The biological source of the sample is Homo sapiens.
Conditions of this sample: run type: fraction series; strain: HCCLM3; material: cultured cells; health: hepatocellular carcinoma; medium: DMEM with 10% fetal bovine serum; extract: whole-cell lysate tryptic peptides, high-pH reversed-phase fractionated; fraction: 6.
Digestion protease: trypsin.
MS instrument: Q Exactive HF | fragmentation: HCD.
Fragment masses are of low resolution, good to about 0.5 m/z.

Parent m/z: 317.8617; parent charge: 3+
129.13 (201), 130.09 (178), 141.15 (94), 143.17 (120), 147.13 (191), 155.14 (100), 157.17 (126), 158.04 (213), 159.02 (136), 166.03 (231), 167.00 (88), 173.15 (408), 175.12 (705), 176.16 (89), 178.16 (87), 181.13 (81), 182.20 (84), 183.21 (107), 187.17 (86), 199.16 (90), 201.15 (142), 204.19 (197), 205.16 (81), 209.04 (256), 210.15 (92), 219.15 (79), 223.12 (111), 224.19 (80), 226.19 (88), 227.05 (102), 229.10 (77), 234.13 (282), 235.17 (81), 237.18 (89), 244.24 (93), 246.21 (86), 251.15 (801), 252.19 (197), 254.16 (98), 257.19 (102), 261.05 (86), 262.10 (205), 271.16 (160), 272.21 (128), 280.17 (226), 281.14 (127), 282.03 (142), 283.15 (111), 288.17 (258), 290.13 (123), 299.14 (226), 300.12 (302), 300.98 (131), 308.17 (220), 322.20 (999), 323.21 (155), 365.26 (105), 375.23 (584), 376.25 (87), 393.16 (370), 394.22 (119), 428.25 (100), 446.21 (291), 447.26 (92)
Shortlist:
- IHAALASLR (secure, 99%)
Modifications: none
Formula: C42H74N14O11
Theoretical neutral mass: 950.5661 Da
Matched intensity: 37%
Cleavages seen: 7 of 8
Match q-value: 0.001
From protein: Tetratricopeptide repeat protein 39C (TTC39C, Q8N584)
Stretches of unproven order: I1-H2
Matched peaks:
175.12	y1 +R
288.17	y2 +L
375.23	y3 +S
446.21	y4 +A
251.15	b2 +IH
322.20	b3 +A
393.16	b4 +A
223.12	a2
376.25	y3 iso1
394.22	b4 iso1
447.26	y4 iso1